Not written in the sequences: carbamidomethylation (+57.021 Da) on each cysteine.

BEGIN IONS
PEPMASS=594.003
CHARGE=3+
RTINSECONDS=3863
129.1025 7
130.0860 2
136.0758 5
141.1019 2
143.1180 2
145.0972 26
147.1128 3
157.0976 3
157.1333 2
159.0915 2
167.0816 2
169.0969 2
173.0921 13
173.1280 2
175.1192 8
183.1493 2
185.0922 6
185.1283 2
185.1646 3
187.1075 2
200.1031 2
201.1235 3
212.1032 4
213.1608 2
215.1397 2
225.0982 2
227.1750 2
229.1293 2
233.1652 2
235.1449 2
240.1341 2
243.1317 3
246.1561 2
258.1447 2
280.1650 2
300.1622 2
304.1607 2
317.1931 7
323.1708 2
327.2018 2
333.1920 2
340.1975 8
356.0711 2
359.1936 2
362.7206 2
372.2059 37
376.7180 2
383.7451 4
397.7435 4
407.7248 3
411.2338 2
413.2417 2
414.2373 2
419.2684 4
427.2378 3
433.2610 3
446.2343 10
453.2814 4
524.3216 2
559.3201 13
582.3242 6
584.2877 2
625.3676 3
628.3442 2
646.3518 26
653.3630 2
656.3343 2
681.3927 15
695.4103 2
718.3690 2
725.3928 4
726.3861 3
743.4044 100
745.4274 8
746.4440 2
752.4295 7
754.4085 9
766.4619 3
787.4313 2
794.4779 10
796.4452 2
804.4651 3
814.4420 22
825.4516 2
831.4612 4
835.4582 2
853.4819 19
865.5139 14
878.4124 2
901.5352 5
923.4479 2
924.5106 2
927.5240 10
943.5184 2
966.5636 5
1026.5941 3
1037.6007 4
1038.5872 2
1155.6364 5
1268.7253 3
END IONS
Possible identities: unknown
Observed mass: 1778.987 Da

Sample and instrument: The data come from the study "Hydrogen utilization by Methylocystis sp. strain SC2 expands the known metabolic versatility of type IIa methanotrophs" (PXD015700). The material is from Methylocystis hydrogenophila. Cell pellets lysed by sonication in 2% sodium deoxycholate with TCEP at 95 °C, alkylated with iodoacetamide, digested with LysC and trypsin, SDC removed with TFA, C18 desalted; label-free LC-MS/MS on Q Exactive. Enzymatic digestion was performed using trypsin. MS used: Q Exactive.